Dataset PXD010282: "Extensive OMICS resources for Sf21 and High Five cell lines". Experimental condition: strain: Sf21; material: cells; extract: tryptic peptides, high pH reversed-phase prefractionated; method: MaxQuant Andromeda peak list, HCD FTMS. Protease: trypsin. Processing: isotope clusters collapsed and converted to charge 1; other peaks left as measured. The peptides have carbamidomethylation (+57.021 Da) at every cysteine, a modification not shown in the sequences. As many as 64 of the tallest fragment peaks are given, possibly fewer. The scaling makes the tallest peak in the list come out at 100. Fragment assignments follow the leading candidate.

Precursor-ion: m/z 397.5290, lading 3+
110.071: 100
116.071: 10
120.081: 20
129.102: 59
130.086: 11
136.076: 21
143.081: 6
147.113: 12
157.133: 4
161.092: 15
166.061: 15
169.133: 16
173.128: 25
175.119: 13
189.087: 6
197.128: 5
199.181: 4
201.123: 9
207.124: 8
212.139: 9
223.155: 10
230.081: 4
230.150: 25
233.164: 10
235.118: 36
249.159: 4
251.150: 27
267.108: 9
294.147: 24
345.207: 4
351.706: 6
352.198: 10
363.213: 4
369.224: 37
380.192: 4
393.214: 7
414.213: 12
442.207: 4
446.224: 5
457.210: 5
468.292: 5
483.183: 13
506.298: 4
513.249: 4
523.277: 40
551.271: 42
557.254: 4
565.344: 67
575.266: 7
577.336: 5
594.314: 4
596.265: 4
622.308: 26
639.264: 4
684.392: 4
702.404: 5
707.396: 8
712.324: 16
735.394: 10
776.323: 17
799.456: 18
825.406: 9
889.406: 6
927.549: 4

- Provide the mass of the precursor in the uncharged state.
  1189.565 Da, obtained as 3 × (m/z − 1.00728).

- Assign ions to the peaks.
  y1 147.113
y2 294.147
y5 639.264
y6 776.323
y7 889.406
b2 189.087
y1-H2O 129.102
y1-NH3 130.086
y2-CH4SO 230.150
y4-CH4SO 446.224
y5-CH4SO 575.266
y6-CH4SO 712.324
y7-CH4SO 825.406
a2 161.092
internal-LHE 380.192
internal-HETD 483.183
imm. H 110.071

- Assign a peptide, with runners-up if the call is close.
  1) TSILHETDM(ox)K [0.99]

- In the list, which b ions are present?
  b2.

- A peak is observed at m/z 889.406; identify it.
  Assignment for m/z 889.406: y7, i.e. the last 7 residues (LHETDMK), charge 1+.

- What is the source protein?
  Uncharacterized oxidoreductase MT0954 (LOC118264943, A0A9R0EAC9, Spodoptera frugiperda), residues 99 to 108; the same sequence is also encoded elsewhere (other genes: 2).

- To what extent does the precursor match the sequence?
  Using the theoretical m/z of 397.5289, one obtains an error of +0.2 ppm.